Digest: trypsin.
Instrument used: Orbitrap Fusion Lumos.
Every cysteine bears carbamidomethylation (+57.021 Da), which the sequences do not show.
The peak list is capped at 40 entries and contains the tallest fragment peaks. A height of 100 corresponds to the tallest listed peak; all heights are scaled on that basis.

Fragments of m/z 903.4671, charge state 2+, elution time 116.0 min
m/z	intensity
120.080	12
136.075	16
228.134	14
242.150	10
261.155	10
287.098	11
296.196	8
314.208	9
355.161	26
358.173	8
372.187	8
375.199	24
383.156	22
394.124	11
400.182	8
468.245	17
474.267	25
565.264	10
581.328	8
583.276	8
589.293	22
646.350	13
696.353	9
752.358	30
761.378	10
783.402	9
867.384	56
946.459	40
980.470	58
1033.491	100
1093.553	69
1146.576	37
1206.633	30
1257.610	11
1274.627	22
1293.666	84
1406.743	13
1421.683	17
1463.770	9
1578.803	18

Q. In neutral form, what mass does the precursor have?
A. In daltons, 1804.920, from (m/z − 1.00728) × 2.

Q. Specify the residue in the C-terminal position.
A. Lysine, i.e. K.

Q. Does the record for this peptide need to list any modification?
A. Yes, as follows: deamidation on N3.

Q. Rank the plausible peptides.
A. INN(deam)GISLLIDYDVNNK (98%)

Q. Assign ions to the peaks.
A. immonium Y at 136.075; b_2 at 228.134; y_2 at 261.155; int. NN(deam)G at 287.098; int. ISL-H2O at 296.196; int. ISL at 314.208; y_3-NH3 at 358.173; a_4 at 372.187; y_3 at 375.199; b_4-NH3 at 383.156; int. DYD at 394.124; b_4 at 400.182; y_4 at 474.267; b_6-NH3 at 583.276; y_5 at 589.293; b_7-NH3 at 696.353; y_6 at 752.358; y_7 at 867.384; y_8 at 980.470; y_9 at 1093.553; y_10 at 1206.633; y_11 at 1293.666; y_12 at 1406.743; y_13 at 1463.770; y_14 at 1578.803

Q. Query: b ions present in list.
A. b2 and b4.

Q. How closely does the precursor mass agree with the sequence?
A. Since the calculated m/z is 903.4676, the error works out to -0.6 ppm.